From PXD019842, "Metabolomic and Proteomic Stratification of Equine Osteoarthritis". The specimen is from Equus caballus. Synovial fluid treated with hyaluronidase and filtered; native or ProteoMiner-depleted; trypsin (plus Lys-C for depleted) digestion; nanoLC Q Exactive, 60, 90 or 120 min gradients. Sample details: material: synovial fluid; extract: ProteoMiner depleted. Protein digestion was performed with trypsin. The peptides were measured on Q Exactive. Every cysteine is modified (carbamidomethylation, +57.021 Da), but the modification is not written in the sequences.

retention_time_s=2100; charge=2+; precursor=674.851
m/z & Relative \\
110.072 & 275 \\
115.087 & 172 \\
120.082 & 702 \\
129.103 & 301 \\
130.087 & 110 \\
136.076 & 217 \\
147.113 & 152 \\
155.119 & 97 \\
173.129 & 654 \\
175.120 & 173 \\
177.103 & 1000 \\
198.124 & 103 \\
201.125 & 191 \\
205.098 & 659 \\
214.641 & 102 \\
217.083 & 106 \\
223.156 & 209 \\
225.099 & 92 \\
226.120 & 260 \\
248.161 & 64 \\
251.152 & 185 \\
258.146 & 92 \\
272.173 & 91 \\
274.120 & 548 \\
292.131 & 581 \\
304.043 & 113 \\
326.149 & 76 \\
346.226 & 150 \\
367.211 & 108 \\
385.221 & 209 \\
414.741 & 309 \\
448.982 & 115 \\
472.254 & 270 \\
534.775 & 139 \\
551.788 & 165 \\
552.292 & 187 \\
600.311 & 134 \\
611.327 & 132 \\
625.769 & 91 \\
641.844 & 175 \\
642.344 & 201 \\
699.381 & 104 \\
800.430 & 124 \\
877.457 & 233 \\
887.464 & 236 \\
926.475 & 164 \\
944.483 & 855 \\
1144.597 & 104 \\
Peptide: GFSLGSTVQSHTK, probability 0.99
Chemical formula: C58H93N17O20 | Monoisotopic mass: 1347.6783 Da | Explained intensity: 68% | Bond coverage: 11 of 12 | Measured neutral mass: 1347.687 Da | Order taken from the database: G1-F2
Fragment ions:
110.07,imm. H
120.08,imm. F
129.10,y(1)-H2O+
130.09,y(1)-NH3+
147.11,y(1)+
173.13,SL-CO internal
177.10,a(2)+
201.13,SL internal
205.10,b(2)+
225.10,SH internal
248.16,y(2)+
258.15,SLG internal
274.12,b(3)-H2O+
292.13,b(3)+
326.15,SHT internal
367.21,y(3)-H2O+
385.22,y(3)+
472.25,y(4)+
600.31,y(5)+
699.38,y(6)+
800.43,y(7)+
887.46,y(8)+
926.48,y(9)-H2O+
944.48,y(9)+
1144.60,y(11)+